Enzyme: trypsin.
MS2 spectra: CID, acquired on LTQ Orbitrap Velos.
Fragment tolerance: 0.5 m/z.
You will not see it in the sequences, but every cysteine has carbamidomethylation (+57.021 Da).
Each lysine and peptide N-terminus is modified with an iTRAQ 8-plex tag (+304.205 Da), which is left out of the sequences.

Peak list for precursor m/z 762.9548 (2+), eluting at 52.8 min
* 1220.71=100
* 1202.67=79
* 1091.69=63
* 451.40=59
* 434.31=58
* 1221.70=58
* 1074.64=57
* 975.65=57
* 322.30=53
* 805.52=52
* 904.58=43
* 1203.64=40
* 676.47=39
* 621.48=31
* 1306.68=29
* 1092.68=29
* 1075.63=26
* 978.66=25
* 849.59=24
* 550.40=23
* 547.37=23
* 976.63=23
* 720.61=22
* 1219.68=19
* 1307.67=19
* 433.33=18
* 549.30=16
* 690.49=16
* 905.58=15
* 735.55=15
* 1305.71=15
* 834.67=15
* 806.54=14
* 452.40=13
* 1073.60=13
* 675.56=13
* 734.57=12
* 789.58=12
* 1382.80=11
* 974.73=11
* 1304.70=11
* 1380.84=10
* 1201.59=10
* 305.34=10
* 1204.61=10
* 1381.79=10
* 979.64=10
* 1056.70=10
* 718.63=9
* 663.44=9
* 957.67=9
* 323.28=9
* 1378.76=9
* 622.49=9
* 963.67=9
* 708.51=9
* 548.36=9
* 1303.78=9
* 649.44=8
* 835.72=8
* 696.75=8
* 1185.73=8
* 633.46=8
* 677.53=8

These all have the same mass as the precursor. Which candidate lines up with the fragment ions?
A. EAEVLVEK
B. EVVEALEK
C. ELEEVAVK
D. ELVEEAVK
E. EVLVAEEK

ELEEVAVK, candidate C. For the b and y ions, the match counts are 4 for A, 4 for B, 14 for C, 10 for D and 4 for E.

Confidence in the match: high
Ions assigned: y(1)-H2O 433.33, b(1) 434.31, y(1) 451.40, y(1) 13C 452.40, b(2) 547.37, b(2) 13C 548.36, y(2) 550.40, y(3) 621.48, y(3) 13C 622.49, b(3) 676.47, b(3) 13C 677.53, y(4) 720.61, b(4) 805.52, b(4) 13C 806.54, y(5) 849.59, b(5) 904.58, b(5) 13C 905.58, b(6)-H2O 957.67, b(6) 975.65, b(6) 13C 976.63, y(6) 978.66, y(6) 13C 979.64, b(7)-H2O 1056.70, b(7) 1074.64, b(7) 13C 1075.63, y(7) 1091.69, y(7) 13C 1092.68